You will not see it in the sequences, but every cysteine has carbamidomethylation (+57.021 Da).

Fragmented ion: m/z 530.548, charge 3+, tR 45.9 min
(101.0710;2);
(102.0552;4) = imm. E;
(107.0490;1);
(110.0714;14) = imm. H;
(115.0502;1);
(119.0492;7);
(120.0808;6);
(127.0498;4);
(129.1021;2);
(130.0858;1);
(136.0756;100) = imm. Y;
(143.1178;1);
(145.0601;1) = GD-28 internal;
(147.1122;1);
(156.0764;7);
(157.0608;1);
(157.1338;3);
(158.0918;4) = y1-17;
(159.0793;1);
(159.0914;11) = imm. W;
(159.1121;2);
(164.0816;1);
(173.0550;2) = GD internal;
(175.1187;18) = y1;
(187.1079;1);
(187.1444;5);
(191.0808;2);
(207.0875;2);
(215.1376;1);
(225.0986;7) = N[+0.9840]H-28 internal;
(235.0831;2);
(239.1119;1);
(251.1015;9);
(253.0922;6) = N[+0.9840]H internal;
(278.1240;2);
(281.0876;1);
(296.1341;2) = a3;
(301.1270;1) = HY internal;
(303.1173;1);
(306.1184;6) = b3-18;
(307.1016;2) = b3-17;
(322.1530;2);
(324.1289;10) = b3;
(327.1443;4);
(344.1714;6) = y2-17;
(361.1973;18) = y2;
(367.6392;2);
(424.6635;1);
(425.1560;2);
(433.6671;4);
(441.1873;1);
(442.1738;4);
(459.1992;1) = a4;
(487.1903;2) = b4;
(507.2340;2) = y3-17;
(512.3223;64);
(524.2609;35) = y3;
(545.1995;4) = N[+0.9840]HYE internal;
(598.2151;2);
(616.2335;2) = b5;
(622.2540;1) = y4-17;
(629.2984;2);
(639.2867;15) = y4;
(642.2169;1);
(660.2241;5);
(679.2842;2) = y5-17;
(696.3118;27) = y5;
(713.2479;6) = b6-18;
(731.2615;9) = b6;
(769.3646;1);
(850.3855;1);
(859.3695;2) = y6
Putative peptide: AN[+0.9840]HYEDYGDYWR
Chance of being right: 0.95
PTMs: deamidation on N2
Formula: C72H88N18O24
Bonds covered: 9 of 11
Source protein: Angiotensin-converting enzyme 2 (ACE2, Q9BYF1)
Location: 193-204
Species: Homo sapiens
Residues the ladder does not order: A1-H3

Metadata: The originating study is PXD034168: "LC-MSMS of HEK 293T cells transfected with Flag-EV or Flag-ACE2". The sample under study is from Homo sapiens. Sample conditions: strain: HEK293T; material: cell lysate; genotype: Flag-ACE2 overexpression; treatment: bait: Flag-ACE2; extract: anti-FLAG M2 immunoprecipitation, whole gel lane. Proteolysis was carried out with trypsin. Mass spectrometer Q Exactive HF, fragmentation HCD.